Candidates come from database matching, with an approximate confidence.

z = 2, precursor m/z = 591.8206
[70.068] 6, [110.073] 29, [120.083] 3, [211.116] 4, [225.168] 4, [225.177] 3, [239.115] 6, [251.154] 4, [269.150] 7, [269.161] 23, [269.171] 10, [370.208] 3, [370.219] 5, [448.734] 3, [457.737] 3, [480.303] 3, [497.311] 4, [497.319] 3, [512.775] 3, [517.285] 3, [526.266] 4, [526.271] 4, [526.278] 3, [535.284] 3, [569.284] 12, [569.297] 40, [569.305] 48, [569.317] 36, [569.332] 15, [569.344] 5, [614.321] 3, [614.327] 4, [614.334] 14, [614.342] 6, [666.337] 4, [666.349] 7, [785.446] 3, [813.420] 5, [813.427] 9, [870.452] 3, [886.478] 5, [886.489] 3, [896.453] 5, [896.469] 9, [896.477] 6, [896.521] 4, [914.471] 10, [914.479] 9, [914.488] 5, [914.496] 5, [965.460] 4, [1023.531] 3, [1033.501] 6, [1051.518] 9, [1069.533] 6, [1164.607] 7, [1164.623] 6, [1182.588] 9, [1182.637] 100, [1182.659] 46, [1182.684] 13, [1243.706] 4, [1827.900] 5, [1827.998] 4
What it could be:
  RLPSDPFTHL: 0.99
Mods: none
Chemical formula: C54H83N15O15
Share of listed intensity explained: 28%
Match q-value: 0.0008
Measured neutral mass: 1181.627 Da
Peak labels:
- 110.073: imm H
- 120.083: imm F
- 269.161: y2
- 370.208: y3
- 448.734: b8-18^2
- 457.737: b8^2
- 517.285: y4
- 526.271: b9^2
- 569.305: b5
- 614.327: y5
- 666.349: b6
- 813.427: b7
- 886.478: a8
- 896.469: b8-18
- 914.471: b8
- 1023.531: a9
- 1033.501: b9-18
- 1051.518: b9

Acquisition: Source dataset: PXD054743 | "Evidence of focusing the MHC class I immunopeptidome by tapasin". This one is from Homo sapiens. Conditions of this sample: strain: LCL 721.220; material: B-lymphoblast cell line; genotype: HLA-B*44:05 with tapasin; extract: MHC class I immunoaffinity purified peptides, acid eluted; fraction: 4. No protease digestion was performed before the peptides were measured. The instrument was TripleTOF 5600.